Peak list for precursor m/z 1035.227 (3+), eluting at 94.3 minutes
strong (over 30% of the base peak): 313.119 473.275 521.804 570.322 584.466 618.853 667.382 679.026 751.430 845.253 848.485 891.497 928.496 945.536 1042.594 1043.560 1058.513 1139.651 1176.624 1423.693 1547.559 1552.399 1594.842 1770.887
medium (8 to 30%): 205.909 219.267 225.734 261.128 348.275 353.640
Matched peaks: 473.275 (y9++); 521.804 (y10++); 570.322 (b6); 618.853 (y12++); 667.382 (y13++); 751.430 (y7); 848.485 (y8); 891.497 (b9); 928.496 (y9-NH3); 945.536 (y9); 1042.594 (y10); 1139.651 (y11); 1423.693 (b14); 1770.887 (b17)
Proposed peptides:
1. LGAAK(lac)GALHPGC(cam)FAPLHPPPPPPPPPAELK [very low]

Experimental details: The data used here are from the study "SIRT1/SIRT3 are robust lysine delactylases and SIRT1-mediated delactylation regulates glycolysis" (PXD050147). Organism(s): Homo sapiens. Recorded for this sample: strain: HepG2; material: cells; health: hepatoblastoma; genotype: SIRT1 knockout; extract: lysine lactylation peptide enrichment (pan anti-Kla). Digestion was done with trypsin. Acquisition: HCD on Q Exactive HF.